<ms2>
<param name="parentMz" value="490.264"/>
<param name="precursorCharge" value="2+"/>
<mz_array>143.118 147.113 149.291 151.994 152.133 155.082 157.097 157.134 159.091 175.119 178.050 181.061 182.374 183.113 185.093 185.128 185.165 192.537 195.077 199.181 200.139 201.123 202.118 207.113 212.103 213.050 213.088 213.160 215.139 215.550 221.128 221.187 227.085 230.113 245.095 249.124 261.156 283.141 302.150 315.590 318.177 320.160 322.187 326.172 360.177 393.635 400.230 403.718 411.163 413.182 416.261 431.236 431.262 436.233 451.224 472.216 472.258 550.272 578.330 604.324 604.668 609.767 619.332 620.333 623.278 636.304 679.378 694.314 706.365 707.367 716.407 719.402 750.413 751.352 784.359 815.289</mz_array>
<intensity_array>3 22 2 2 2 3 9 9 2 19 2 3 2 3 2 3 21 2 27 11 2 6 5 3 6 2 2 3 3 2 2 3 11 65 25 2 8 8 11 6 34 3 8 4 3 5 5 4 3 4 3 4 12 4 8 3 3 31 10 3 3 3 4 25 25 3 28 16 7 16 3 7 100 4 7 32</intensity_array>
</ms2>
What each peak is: 750.413 = y7, 230.113 = b2, 318.177 = y3, 679.378 = y6, 147.113 = y1, 431.262 = y4, 302.150 = internal-ATF-18, 578.330 = y5, 283.141 = b3-18, 261.156 = y2, 212.103 = b2-18, 202.118 = a2, 320.160 = internal-ATF, 213.088 = b2-17
Best candidate: TQATFLGNK
Est. probability: 99%
PTMs: none
Formula: C43H70N12O14
Cleavages seen: 7 of 8
Protein: Nucleolus and neural progenitor protein (Nepro, Q8R2U2)
Observed mass: 978.513 Da

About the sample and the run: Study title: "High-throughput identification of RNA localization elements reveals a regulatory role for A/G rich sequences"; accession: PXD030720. The sample originates from Mus musculus. Conditions of this sample: material: RNA pull-down eluate from differentiated neuronal cell lysate; extract: desthiobiotinylated RNA affinity purification. Enzyme: trypsin. Instrument of acquisition: Q Exactive HF. These are deconvoluted peaks, so an ion of higher charge, the precursor included, can appear at its 1+ m/z.